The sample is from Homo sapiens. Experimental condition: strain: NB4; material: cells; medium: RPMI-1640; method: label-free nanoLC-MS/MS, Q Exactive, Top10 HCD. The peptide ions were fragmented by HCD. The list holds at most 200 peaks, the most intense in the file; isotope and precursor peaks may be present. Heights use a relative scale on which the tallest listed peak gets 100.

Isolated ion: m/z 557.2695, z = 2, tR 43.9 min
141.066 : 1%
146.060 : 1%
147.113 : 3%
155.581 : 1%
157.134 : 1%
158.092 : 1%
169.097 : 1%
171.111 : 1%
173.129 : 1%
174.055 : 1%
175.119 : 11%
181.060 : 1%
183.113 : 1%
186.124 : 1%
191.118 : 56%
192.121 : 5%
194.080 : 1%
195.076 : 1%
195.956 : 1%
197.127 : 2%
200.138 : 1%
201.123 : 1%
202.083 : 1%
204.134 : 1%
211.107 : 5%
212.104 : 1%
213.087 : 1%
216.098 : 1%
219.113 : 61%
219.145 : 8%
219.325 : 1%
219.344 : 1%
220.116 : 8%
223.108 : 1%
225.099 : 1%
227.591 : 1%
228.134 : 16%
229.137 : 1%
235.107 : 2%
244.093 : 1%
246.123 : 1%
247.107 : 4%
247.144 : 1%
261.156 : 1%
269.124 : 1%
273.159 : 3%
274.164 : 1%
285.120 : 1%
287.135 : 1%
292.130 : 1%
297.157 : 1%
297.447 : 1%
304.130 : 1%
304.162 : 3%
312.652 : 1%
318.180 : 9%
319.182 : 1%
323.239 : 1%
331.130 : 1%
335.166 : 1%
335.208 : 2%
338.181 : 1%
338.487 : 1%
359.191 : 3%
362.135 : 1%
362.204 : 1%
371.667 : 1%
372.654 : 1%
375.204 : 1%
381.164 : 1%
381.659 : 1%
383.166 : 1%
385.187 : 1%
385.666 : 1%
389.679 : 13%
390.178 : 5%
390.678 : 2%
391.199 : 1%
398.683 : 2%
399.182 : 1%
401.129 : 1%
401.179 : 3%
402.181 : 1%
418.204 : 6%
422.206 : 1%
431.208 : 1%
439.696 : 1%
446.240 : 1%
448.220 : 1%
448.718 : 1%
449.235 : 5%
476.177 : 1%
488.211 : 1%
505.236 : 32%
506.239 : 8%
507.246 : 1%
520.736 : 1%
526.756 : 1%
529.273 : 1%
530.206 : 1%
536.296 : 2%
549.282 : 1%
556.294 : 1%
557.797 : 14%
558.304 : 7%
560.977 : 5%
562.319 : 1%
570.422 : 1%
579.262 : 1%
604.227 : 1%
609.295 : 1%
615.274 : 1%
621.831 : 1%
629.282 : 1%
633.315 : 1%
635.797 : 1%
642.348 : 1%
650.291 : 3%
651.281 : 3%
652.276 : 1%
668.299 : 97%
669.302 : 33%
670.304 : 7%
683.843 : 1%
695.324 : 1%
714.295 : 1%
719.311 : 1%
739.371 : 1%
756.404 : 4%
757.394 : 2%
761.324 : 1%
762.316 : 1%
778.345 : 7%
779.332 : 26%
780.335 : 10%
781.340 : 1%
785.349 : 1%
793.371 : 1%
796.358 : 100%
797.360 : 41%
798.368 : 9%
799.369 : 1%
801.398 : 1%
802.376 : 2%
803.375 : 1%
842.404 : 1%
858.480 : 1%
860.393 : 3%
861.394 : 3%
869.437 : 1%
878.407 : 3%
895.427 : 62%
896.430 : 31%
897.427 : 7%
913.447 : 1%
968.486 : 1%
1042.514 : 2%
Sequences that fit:
1. AFVQYSNER | 99%
Modified residues: none
Chemical formula: C49H72N14O16
Error: -0.6 ppm
Share of listed intensity explained: 81%
Source protein: RNA-binding protein Raly (RALY, Q9UKM9)
Organism: Homo sapiens
Neutral mass: 1112.524 Da
Order taken from the database: A1-F2
Matched peaks: y1-NH3 158.092, y1 175.119, a2 191.118, a2+i 192.121, VQ-CO internal 200.138, SN internal 202.083, NE-CO internal 216.098, b2 219.113, VQ internal 228.134, VQ internal+i 229.137, NE internal 244.093, FV internal 247.144, y2-NH3 287.135, QY internal 292.130, y2 304.162, b3 318.180, b3+i 319.182, FVQ internal 375.204, y6-H2O^2 389.679, y6-H2O^2+i 390.178, y6-H2O^2+2i 390.678, VQY internal 391.199, y6^2 398.683, y6^2+i 399.182, y3-NH3 401.179, y3-NH3+i 402.181, y3 418.204, b4 446.240, y7^2 448.220, y7^2+i 448.718, y4-NH3 488.211, y4 505.236, y4+i 506.239, y4+2i 507.246, y5-H2O 650.291, y5 668.299, y5+i 669.302, y5+2i 670.304, y6-H2O 778.345, y6-NH3 779.332, y6-NH3+i 780.335, y6-NH3+2i 781.340, y6 796.358, y6+i 797.360, y6+2i 798.368, y6+3i 799.369, y7-NH3 878.407, y7 895.427, y7+i 896.430, y7+2i 897.427